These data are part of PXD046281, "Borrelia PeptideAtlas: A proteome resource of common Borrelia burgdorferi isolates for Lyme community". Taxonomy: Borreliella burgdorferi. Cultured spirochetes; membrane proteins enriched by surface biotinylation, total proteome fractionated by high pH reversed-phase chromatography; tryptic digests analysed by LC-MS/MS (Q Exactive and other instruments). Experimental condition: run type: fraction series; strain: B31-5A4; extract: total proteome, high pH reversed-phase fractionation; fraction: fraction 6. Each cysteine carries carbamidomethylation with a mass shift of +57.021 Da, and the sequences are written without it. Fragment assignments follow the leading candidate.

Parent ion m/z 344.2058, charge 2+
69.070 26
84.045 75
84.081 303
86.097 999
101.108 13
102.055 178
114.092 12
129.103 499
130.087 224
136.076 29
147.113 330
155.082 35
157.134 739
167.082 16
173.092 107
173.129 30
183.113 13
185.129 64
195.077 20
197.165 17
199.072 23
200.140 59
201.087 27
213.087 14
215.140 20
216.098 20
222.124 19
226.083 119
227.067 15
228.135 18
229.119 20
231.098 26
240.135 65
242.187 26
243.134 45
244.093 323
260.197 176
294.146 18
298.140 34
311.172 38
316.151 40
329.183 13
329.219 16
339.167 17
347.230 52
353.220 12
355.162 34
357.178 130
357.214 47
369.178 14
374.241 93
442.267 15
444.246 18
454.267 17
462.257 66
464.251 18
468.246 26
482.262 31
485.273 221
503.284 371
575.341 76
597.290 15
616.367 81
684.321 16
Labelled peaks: 147.113 [y(1)]; 616.367 [y(6)]; 244.093 [b(3)]; 357.178 [b(4)]; 129.103 [y(1)-18]; 130.087 [y(1)-17]; 200.140 [y(2)-18]; 226.083 [b(3)-18]; 227.067 [b(3)-17]; 339.167 [b(4)-18]; 216.098 [a(3)]; 329.183 [a(4)]; 84.081 [imm K-17]; 86.097 [imm L/I]; 101.108 [imm K]
Match: AN(deam)GILAK, high
Elemental formula: C30H54N8O10
Mass error: +1.1 ppm
Intensity explained: 50%
Backbone bonds with an ion: 4 of 6